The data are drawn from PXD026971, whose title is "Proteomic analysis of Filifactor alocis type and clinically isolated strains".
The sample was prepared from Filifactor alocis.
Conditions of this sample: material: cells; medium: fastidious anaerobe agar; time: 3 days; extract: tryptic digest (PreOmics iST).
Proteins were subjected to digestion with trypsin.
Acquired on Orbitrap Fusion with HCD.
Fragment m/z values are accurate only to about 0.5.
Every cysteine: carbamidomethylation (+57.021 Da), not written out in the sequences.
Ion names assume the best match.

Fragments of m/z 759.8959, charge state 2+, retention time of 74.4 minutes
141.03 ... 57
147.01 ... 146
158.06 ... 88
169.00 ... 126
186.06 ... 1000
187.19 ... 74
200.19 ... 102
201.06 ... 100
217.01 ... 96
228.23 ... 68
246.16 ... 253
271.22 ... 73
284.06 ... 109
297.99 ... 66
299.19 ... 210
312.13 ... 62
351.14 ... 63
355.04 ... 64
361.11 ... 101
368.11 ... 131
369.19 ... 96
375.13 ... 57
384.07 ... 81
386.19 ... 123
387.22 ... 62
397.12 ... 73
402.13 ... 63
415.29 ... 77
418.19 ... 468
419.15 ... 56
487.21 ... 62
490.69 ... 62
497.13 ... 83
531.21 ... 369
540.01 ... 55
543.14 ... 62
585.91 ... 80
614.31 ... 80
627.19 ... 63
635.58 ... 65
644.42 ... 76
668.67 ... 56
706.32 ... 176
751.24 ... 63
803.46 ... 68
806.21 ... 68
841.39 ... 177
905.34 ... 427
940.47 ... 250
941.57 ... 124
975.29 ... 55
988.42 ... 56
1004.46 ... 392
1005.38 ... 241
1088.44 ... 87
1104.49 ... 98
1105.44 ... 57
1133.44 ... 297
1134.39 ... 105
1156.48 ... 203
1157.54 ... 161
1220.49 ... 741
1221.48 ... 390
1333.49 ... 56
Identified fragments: 147.01 (y1 +K) | 246.16 (y2 +V) | 361.11 (y3 +D) | 418.19 (y4 +G) | 531.21 (y5 +I) | 644.42 (y6 +I) | 905.34 (y8 +M[+15.9949]N) | 1004.46 (y9 +V) | 1133.44 (y10 +E) | 1220.49 (y11 +S) | 1333.49 (y12 +I) | 186.06 (b2 +AN) | 299.19 (b3 +I) | 386.19 (b4 +S) | 614.31 (b6 +EV) | 988.42 (b9 +M[+15.9949]NI) | 228.23 (y2-H2O) | 627.19 (y6-NH3) | 169.00 (b2-NH3) | 368.11 (b4-H2O) | 497.13 (b5-H2O) | 158.06 (a2) | 271.22 (a3) | 487.21 (a5) | 419.15 (y4 M+1) | 1005.38 (y9 M+1) | 1134.39 (y10 M+1) | 1221.48 (y11 M+1)
Rank 1: ANISEVM[+15.9949]NIIGDVK
Assignment confidence: 0.99
Modified residues: oxidation on M7
Formula: C64H111N17O23S
Backbone bonds with an ion: 11 of 13
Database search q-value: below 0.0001
Source protein: Ribose-phosphate pyrophosphokinase (prs, D6GSL8)
Residues whose order the peaks leave open: A1-N2, M7-N8